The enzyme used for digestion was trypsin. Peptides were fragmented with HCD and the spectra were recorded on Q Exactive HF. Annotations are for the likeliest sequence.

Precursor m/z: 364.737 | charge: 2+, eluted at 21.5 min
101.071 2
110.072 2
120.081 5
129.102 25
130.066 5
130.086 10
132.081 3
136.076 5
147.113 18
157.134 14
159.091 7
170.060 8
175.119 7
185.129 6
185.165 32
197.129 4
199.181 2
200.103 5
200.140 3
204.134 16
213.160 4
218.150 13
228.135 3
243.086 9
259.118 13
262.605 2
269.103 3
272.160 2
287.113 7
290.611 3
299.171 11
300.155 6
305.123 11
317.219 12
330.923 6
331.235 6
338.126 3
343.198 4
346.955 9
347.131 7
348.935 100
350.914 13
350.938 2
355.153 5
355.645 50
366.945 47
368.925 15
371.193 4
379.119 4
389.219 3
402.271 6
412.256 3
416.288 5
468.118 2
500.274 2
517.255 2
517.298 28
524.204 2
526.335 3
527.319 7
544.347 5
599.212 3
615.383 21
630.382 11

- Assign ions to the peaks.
  129.102 y1-H2O, 615.383 y6, 147.113 y1, 204.134 y2, 157.134 a2, 317.219 y3, 130.086 y1-NH3, 527.319 y5-NH3, 185.129 b2, 416.288 y4, 544.347 y5, 412.256 b4, 101.071 Q immonium

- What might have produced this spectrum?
  IAQVIGK, almost certain

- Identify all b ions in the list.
  b2 and b4.